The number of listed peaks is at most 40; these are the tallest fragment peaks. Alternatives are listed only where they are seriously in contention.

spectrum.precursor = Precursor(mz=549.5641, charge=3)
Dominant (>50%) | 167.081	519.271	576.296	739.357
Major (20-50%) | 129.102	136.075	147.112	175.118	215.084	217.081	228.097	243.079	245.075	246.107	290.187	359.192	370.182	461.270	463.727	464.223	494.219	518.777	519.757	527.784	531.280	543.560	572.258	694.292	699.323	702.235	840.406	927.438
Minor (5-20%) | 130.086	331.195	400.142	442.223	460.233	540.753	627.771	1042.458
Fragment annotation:
- 739.36: y5
- 576.30: y4
- 136.08: imm. Y
- 245.08: DE internal
- 572.26: y9++
- 702.24: b6-H2O
- 927.44: y7
- 464.22: y7++
- 147.11: y1
- 543.56: precursor-H2O+++
- 461.27: y3
- 129.10: y1-H2O
- 840.41: y6
- 694.29: y11++
- 217.08: TD internal
- 370.18: y5++
- 243.08: b2-NH3
- 627.77: y10-H2O++
- 1042.46: y8
- 130.09: y1-NH3
Peptide candidates:
* QMDETDSTYDK(cam)EK | tentative, 60%
* QMDETDSTYDKE(cam)K | speculative, 10%
The fragments leave the site open.
Measured neutral mass: 1645.670 Da

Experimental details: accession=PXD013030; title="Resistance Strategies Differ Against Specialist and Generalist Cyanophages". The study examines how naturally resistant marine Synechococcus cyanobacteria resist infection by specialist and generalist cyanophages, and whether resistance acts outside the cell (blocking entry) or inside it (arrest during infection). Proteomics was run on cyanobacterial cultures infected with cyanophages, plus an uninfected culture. Recorded for this sample: organism: Synechococcus; treatment: cyanophage infection. Protein digestion was performed with trypsin. Tandem mass spectra were obtained on Q Exactive by means of HCD fragmentation.